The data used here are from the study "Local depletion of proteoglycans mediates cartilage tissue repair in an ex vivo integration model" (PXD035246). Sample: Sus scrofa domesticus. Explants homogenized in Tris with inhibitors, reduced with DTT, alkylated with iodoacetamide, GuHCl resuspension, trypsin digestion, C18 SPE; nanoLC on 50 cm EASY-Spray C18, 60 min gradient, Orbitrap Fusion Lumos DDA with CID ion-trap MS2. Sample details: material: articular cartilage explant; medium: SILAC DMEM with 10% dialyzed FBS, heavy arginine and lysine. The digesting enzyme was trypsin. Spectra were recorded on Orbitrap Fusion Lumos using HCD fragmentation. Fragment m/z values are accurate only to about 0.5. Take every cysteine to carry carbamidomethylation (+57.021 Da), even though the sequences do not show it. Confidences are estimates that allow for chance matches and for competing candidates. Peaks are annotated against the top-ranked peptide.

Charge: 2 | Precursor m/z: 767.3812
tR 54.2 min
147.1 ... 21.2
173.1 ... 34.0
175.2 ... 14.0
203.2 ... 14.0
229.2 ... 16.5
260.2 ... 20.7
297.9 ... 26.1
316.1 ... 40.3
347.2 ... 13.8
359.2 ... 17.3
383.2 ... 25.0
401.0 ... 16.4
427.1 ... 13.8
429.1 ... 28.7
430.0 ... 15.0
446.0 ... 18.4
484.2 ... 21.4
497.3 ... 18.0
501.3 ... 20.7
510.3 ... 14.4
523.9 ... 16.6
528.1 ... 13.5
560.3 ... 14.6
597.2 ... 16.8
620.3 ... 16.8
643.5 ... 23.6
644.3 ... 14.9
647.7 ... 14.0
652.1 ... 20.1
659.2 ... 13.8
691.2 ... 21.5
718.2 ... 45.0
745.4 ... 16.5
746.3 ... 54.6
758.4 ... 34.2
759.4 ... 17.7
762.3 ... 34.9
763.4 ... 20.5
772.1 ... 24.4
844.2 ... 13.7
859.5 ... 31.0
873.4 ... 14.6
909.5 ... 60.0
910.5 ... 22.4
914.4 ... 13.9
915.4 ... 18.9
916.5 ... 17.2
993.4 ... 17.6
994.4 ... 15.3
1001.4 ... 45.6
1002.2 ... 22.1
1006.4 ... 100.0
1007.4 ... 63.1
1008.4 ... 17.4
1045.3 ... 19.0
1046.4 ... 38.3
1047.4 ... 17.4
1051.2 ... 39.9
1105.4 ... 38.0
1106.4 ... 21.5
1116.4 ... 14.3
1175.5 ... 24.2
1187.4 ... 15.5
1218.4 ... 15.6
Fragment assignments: 147.1 (y1), 260.2 (y2), 347.2 (y3), 523.9 (y10²⁺), 597.2 (a5), 620.3 (y6), 691.2 (y7), 718.2 (y13²⁺), 758.4 (prec-H2O²⁺), 762.3 (y8), 763.4 (y8 iso1), 772.1 (b6), 909.5 (y9), 910.5 (y9 iso1), 914.4 (b8), 1045.3 (b9), 1046.4 (y10), 1047.4 (y10 iso1), 1116.4 (b10), 1175.5 (y11), 1187.4 (b11)
Best match: VMQEHFAAMAASLK - confident
Share of listed intensity explained: 33%; Bonds covered: 12 of 13; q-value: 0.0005; Order taken from the database: M2-Q3